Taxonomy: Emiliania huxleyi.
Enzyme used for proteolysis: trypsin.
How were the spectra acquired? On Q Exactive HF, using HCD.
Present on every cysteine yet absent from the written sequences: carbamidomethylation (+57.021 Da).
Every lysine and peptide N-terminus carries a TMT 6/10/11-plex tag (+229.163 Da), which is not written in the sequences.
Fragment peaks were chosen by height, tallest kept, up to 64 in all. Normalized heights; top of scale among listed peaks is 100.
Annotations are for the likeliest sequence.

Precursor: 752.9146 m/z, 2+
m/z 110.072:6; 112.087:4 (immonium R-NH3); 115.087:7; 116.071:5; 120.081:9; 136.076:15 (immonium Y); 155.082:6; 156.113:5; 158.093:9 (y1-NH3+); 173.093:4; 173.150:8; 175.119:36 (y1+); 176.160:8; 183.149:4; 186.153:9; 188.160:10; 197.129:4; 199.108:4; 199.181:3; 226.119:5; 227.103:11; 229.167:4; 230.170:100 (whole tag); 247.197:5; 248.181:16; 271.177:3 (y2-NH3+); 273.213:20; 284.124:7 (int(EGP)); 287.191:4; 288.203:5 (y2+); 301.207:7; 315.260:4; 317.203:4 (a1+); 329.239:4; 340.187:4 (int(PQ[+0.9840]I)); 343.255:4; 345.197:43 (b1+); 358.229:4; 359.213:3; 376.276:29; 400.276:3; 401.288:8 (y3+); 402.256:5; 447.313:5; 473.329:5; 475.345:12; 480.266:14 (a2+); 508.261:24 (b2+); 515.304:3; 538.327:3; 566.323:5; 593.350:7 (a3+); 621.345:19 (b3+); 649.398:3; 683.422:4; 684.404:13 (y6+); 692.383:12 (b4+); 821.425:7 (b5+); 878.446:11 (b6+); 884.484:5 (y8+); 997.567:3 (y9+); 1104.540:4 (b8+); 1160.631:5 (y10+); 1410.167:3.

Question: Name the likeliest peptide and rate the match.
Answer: DYIAEGPQ[+0.9840]ILR
Certainty: 98%

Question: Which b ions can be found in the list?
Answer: b1, b2, b3, b4, b5, b6 and b8.